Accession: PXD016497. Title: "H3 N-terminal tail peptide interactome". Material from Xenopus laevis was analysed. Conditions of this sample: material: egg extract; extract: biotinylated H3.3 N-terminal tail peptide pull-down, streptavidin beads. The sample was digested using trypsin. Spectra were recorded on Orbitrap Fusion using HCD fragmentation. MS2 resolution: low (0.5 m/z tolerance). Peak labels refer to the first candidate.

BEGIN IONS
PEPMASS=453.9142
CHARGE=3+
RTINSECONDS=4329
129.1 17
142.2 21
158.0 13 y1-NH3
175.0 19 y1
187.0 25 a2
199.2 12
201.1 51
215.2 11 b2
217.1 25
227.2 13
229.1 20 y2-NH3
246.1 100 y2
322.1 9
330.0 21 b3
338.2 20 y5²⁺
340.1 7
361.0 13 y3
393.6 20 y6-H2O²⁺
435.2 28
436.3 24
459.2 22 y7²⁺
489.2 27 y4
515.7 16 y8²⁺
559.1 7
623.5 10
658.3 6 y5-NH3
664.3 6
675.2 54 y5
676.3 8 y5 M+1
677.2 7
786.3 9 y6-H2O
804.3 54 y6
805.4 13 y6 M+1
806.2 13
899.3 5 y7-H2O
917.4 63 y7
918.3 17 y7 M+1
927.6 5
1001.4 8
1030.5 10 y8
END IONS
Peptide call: ITDILEWKDAR
Certainty: 99%
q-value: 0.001
Protein: acetyl-CoA carboxylase (LOC108715603, A0A1L8HZX3)
Residues whose order the peaks leave open: I1-T2